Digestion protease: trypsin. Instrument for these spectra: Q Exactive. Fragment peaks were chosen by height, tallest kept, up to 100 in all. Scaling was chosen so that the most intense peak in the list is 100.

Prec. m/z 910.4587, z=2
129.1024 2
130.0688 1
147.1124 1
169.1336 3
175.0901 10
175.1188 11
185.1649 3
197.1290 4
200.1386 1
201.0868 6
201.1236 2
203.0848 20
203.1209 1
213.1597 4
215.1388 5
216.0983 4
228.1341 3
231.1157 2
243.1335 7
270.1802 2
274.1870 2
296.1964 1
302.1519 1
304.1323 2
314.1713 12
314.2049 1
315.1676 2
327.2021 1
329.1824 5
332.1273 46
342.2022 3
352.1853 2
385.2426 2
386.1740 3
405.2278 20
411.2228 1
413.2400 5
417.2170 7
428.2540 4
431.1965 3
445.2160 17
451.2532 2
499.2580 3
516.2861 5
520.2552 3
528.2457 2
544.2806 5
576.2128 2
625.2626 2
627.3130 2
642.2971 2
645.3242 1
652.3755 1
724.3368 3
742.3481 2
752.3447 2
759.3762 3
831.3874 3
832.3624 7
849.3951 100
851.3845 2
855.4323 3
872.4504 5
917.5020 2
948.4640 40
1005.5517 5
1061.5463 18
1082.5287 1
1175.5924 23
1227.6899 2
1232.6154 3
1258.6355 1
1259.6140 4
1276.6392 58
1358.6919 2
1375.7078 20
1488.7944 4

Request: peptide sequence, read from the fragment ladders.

Precursor m/z = 910.4587, charge = 2+, neutral mass = 1818.903 Da.

The y series goes from the C-terminus, and its starting value is water plus a proton (19.018):
y1 175.1188: +156.1010 = R
y2 274.1870: +99.0682 = V
y3 405.2278: +131.0408 = M
y4 520.2552: +115.0274 = D
y6 752.3447: +232.0895 = possibly M + T (order not shown)
y7 849.3951: +97.0504 = P
y8 948.4640: +99.0689 = V
y9 1061.5463: +113.0823 = L/I
y10 1175.5924: +114.0461 = N
y11 1276.6392: +101.0468 = T
y12 1375.7078: +99.0686 = V
y13 1488.7944: +113.0866 = L/I
From the end of the y ladder to the whole peptide (MH+): 331.12 = residues left unassigned

From the N-terminus, the b series, with one proton (1.007) as its origin:
b2 203.0848: +202.0775 = possibly A + M, or C + V, or D + S, or T + T (order not shown)
b3 332.1273: +129.0425 = E
b4 445.2160: +113.0887 = L/I
b5 544.2806: +99.0646 = V
b6 645.3242: +101.0436 = T
b7 759.3762: +114.0520 = N
b8 872.4504: +113.0742 = L/I

That gives [gap 202.0775]ELVTNLVP[gap 232.0895]DMVR; these steps do not settle the rest. I and L are not distinguished.

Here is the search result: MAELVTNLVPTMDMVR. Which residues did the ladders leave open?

- MA: calculated 202.078, observed 202.0775
- TM: calculated 232.088, observed 232.0895
Its calculated mass is 1818.904 Da, and the precursor gives 1818.903.

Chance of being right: 99%
Explained peaks: {"y1": 175.1188, "y2": 274.1870, "y3": 405.2278, "y4": 520.2552, "y6": 752.3447, "y7": 849.3951, "y8": 948.4640, "y9": 1061.5463, "y10": 1175.5924, "y11": 1276.6392, "y12": 1375.7078, "y13": 1488.7944, "b2": 203.0848, "b3": 332.1273, "b4": 445.2160, "b5": 544.2806, "b6": 645.3242, "b7": 759.3762, "b8": 872.4504, "y7-H2O": 831.3874, "y7-NH3": 832.3624, "y11-H2O": 1258.6355, "y11-NH3": 1259.6140, "y12-NH3": 1358.6919, "b6-H2O": 627.3130, "b7-NH3": 742.3481, "b8-NH3": 855.4323, "a2": 175.0901, "a3": 304.1323, "a4": 417.2170, "a5": 516.2861, "internal-VP-CO": 169.1336, "internal-LV-CO": 185.1649, "internal-VP": 197.1290, "internal-NL-CO": 200.1386, "internal-AE": 201.0868, "internal-VT": 201.1236, "internal-MV-CO": 203.1209, "internal-LV": 213.1597, "internal-EL-CO": 215.1388, "internal-TN": 216.0983, "internal-NL": 228.1341, "internal-MV": 231.1157, "internal-EL": 243.1335, "internal-LVT-H2O": 296.1964, "internal-AEL": 314.1713, "internal-LVT": 314.2049, "internal-VTN": 315.1676, "internal-NLV": 327.2021, "internal-TNL": 329.1824, "internal-ELV": 342.2022, "internal-AELV": 413.2400, "internal-PTMDM": 576.2128}